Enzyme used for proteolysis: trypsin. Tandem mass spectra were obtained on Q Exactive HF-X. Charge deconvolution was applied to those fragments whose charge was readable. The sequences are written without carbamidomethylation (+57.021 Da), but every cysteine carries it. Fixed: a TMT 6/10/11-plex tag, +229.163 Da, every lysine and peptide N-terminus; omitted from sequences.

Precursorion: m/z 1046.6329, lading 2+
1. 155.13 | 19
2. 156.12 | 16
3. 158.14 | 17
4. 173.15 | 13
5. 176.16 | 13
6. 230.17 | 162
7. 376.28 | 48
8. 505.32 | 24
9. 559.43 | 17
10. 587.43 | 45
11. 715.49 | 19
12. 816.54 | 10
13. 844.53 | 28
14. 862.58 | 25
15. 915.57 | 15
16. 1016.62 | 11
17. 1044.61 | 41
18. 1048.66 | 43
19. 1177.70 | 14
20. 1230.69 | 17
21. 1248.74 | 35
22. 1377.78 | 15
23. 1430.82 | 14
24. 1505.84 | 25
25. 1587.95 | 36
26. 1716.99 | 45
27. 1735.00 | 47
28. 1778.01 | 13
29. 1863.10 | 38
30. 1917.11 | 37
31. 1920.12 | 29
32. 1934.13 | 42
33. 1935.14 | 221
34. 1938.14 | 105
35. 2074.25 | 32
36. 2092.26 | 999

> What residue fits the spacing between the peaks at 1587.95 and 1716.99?
The spacing of 129.04 matches glutamate (E), whose residue mass is 129.04.

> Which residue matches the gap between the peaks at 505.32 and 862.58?
That is a gap of 357.26, so it matches lysine (K) with a TMT 6/10/11-plex tag (residue mass 357.26).

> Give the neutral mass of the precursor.
The value is 2091.251 Da, the product of (m/z − 1.00728) and 2.

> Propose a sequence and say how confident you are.
KQEAEWKEK, probability 0.99

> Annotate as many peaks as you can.
2092.26 -> precursor, 230.17 -> cleaved tag, 376.28 -> y1, 587.43 -> b1, 1716.99 -> b8, 1048.66 -> y4, 1044.61 -> b5, 1587.95 -> b7, 1248.74 -> y6, 844.53 -> b3, 862.58 -> y3, 1505.84 -> y8, 505.32 -> y2, 715.49 -> b2, 1230.69 -> b6, 559.43 -> a1, 915.57 -> b4, 1377.78 -> y7, 1177.70 -> y5, 1016.62 -> a5, 816.54 -> a3